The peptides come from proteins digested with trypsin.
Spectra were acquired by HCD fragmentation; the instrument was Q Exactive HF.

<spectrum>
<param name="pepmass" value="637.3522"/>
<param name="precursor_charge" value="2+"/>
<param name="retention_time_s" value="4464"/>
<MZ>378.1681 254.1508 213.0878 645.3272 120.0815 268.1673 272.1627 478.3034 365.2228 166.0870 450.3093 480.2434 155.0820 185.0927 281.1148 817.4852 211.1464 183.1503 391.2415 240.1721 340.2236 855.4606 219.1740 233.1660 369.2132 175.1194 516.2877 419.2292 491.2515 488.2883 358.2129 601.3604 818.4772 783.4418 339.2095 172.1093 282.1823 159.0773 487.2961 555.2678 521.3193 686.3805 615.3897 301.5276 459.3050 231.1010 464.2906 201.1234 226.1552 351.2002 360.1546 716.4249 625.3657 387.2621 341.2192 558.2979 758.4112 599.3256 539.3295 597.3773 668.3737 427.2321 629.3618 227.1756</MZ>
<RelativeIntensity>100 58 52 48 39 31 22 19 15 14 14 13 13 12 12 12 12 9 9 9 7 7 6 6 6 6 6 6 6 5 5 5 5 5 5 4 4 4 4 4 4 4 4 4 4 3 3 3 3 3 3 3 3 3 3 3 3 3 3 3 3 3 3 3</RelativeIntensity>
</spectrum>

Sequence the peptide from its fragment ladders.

With a charge of 2+, the precursor at m/z 637.3522 amounts to 1272.690 Da as a neutral molecule.

y series, read from the C-terminus, beginning at water plus a proton (19.018):
y1 166.0870: +147.0692 = F
y2 281.1148: +115.0278 = D
y3 378.1681: +97.0533 = P
y4 491.2515: +113.0834 = L/I
y6 645.3272: +154.0757 = a gap that fits G + P (order open)
y7 758.4112: +113.0840 = L/I
y8 855.4606: +97.0494 = P
Remainder from the last y ion to MH+: 418.24 = a gap, left open

Reading from the N-terminal end, the b series starts at a proton (1.007):
b2 159.0773: +158.0700 = a gap that fits A + S, or G + T (order open)
b3 272.1627: +113.0854 = L/I
b4 419.2292: +147.0665 = F
b5 516.2877: +97.0585 = P
b6 629.3618: +113.0741 = L/I
b8 783.4418: +154.0800 = a gap that fits G + P (order open)

Combined: [158.0700]LFPL[154.0800]LPDF. These steps give only the mass of each gap. Each L may be isoleucine.

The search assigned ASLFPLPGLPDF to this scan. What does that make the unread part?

Gap 158.0700 -> AS (158.069)
Gap 154.0800 -> PG (154.074)
The whole peptide comes to 1272.675 Da, against 1272.690 measured.

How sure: very high, 99%
Identified fragments:
  120.0815 Imm-F
  155.0820 internal PG
  159.0773 b2
  166.0870 y1
  183.1503 internal PL-28
  185.0927 internal PD-28
  201.1234 internal SL
  211.1464 internal PL
  213.0878 internal PD
  254.1508 b3-18
  268.1673 internal LPG
  272.1627 b3
  281.1148 y2
  358.2129 internal LFP
  360.1546 y3-18
  365.2228 internal PLPG
  378.1681 y3
  419.2292 b4
  478.3034 internal PLPGL
  488.2883 a5
  491.2515 y4
  516.2877 b5
  629.3618 b6
  645.3272 y6
  758.4112 y7
  783.4418 b8
  855.4606 y8